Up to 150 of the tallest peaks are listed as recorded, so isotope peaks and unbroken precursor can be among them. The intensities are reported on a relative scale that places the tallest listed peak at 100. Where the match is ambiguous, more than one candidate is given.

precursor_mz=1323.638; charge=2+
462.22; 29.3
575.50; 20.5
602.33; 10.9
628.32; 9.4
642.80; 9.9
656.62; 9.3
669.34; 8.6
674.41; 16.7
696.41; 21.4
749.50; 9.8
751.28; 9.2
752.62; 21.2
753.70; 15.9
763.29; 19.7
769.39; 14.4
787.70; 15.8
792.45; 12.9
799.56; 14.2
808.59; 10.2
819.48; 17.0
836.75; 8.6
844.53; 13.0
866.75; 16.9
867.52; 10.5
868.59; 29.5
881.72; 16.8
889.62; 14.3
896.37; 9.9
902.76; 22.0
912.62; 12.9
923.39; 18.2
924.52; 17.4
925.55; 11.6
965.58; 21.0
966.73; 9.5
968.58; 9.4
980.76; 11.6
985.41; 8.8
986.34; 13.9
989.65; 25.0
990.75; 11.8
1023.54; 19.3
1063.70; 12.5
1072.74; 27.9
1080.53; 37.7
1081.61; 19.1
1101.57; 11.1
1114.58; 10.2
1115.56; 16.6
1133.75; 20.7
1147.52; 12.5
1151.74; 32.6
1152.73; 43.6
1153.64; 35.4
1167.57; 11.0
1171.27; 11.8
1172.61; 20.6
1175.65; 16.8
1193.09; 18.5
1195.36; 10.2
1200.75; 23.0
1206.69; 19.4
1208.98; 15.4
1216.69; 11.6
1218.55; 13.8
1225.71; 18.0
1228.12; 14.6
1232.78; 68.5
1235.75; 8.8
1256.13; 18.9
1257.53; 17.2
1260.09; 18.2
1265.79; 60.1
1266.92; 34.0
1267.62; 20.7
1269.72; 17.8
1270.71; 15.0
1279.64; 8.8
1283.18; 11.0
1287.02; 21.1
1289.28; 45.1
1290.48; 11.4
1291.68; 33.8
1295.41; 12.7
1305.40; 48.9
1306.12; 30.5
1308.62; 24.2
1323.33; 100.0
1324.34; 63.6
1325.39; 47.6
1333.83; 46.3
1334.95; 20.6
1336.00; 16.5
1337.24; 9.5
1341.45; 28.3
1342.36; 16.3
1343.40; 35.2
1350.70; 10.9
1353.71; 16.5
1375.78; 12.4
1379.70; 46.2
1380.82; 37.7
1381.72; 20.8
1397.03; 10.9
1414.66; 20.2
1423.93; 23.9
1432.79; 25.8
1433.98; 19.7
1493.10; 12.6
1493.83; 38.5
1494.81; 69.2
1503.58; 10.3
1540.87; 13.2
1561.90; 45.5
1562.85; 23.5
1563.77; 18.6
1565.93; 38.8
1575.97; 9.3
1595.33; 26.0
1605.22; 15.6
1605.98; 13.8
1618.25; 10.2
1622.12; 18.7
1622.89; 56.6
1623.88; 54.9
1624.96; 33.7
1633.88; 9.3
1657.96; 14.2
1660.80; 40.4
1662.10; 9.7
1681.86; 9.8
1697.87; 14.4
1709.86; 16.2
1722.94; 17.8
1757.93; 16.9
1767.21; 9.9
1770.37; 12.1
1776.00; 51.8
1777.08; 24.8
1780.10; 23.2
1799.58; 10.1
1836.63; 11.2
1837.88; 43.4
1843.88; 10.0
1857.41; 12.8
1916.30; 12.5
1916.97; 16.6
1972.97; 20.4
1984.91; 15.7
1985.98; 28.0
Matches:
- LDEGDELVDVEVTGGESDLVIGTER [99%]
Modified residues: none | Elemental formula: C110H180N28O47 | Theoretical neutral mass: 2645.2556 Da | Share of listed intensity explained: 18% | Bond coverage: 13 of 24 | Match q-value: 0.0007 | Protein match: DNA gyrase subunit A (gyrA, A0A8T5CM16) | Position in protein: 661-685 | Neutral mass: 2645.261 Da | Residues whose order the peaks leave open: L1-V8, G15-E16, G22-R25
Identified fragments:
| m/z | ion |
|---|---|
| 462.22 | y4 |
| 575.50 | y5 |
| 674.41 | y6 |
| 787.70 | y7 |
| 902.76 | y8 |
| 968.58 | b9-H2O |
| 989.65 | y9 |
| 990.75 | y9 isotope |
| 1175.65 | y11 |
| 1232.78 | y12 |
| 1333.83 | y13 |
| 1334.95 | y13 isotope |
| 1432.79 | y14 |
| 1433.98 | y14 isotope |
| 1561.90 | y15 |
| 1562.85 | y15 isotope |
| 1657.96 | b16 |
| 1660.80 | y16 |
| 1757.93 | y17-H2O |
| 1776.00 | y17 |
| 1777.08 | y17 isotope |
| 1972.97 | b19 |

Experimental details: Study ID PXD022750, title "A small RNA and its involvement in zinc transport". Origin (species): Haloferax volcanii. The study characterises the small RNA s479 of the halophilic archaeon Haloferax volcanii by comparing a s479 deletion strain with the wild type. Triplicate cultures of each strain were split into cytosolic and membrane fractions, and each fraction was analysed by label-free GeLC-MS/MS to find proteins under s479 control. Conditions of this sample: strain: H66; genotype: wild type; material: cells; extract: cytosolic fraction; medium: Hv-Ca medium with uracil; time: exponential phase (OD650 0.6-0.74). Enzymatic digestion was performed using trypsin. Acquisition details: instrument LTQ Orbitrap Velos, fragmentation CID. Fragments were measured at unit resolution, so match them within 0.5 m/z.